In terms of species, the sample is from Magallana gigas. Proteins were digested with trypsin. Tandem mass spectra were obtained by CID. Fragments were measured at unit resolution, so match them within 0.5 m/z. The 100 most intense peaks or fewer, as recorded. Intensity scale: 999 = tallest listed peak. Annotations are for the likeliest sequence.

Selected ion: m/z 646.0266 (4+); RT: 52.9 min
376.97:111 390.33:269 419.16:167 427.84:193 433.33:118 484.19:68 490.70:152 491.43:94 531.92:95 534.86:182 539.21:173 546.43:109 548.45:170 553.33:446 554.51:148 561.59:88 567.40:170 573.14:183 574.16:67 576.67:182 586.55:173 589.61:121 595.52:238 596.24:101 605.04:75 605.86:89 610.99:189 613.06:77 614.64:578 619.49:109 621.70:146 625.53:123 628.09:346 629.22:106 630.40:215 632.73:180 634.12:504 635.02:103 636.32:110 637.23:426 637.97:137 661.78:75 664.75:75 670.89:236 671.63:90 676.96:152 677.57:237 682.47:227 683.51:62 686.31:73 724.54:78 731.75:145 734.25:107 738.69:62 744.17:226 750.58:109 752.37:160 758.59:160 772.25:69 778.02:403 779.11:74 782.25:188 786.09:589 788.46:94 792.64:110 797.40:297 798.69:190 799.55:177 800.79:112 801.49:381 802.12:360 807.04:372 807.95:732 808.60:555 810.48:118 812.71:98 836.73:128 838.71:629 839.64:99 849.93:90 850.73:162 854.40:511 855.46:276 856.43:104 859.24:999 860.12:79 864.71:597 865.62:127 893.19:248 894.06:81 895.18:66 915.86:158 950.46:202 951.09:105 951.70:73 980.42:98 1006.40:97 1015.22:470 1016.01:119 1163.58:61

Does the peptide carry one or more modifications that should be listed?
Yep: oxidation on M10.

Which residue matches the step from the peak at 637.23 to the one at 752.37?
For a gap of 115.14, the match is aspartate (D), with residue mass 115.03.

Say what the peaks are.
| m/z | ion |
|---|---|
| 390.33 | y3 |
| 553.33 | y4 |
| 682.47 | y5 |
| 797.40 | y6 |
| 854.40 | y7 |
| 484.19 | y8^2 |
| 605.86 | y10^2 |
| 744.17 | y12^2 |
| 801.49 | y13^2 |
| 859.24 | y14^2 |
| 778.02 | y19^3 |
| 807.04 | y20^3 |
| 637.23 | b5 |
| 752.37 | b6 |
| 433.33 | b7^2 |
| 980.42 | b8 |
| 548.45 | b9^2 |
| 621.70 | b10^2 |
| 807.95 | b13^2 |
| 864.71 | b14^2 |
| 893.19 | b15^2 |
| 634.12 | b16^3 |
| 1015.22 | b17^2 |
| 750.58 | b12^2 or b19^3 |
| 950.46 | b16^2 or y8-17 |
| 554.51 | y4+i |
| 683.51 | y5+i |
| 855.46 | y7+i |

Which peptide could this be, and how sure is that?
YSKEEDLDDM[Oxidation]EKDLGDEYGWK [confident, 99%]